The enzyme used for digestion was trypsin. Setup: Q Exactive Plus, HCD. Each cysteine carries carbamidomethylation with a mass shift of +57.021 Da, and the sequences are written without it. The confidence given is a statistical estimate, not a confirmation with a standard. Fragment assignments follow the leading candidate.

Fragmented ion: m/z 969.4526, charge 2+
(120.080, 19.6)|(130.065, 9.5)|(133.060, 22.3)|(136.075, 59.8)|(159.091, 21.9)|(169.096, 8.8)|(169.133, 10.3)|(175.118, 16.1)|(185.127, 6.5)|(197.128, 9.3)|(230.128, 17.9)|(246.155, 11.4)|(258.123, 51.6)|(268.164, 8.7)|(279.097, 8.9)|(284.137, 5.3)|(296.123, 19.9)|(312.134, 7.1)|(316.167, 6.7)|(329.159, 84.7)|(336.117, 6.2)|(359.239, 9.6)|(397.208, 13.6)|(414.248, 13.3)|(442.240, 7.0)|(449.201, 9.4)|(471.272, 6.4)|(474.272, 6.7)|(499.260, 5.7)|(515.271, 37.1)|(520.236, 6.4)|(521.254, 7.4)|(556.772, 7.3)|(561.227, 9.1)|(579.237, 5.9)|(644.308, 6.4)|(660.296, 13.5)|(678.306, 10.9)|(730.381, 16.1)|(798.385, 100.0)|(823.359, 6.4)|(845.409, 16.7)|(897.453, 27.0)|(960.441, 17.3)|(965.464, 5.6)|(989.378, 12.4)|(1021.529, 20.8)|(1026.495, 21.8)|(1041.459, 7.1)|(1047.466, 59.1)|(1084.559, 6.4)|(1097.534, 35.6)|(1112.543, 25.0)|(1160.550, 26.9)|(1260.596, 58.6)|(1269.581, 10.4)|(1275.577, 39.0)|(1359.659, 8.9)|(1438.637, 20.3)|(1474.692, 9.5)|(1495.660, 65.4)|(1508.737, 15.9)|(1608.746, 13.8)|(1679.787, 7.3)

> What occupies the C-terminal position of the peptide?
R = arginine.

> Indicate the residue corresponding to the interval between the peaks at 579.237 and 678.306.
The residue mass of valine (V) is 99.068, which matches the gap of 99.069.

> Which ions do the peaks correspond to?
120.08: F immonium
136.08: Y immonium
159.09: W immonium
175.12: y1
397.21: int. AEVP
449.20: int. DVYA
515.27: y4
561.23: b6-H2O
579.24: b6
644.31: y5
660.30: b7-H2O
678.31: b7
798.39: y7
823.36: b8-H2O
897.45: y8
960.44: precursor-H2O 2+
1026.50: y9
1097.53: y10
1260.60: y11
1359.66: y12
1474.69: y13

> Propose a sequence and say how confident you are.
GGTFTDVYAEVPGEPGWR
Reliability: secure
Runners-up: nothing close
Probably co-isolated: WAALGYDISDDQQDIAR (2+), giving y2 246.16, b2 258.12, b3 329.16, y3 359.24, b4 442.24, b5 499.26, y6 730.38, y7 845.41, y9 1047.47, y10 1160.55, y11 1275.58, y12 1438.64, y13 1495.66, y14 1608.75, y15 1679.79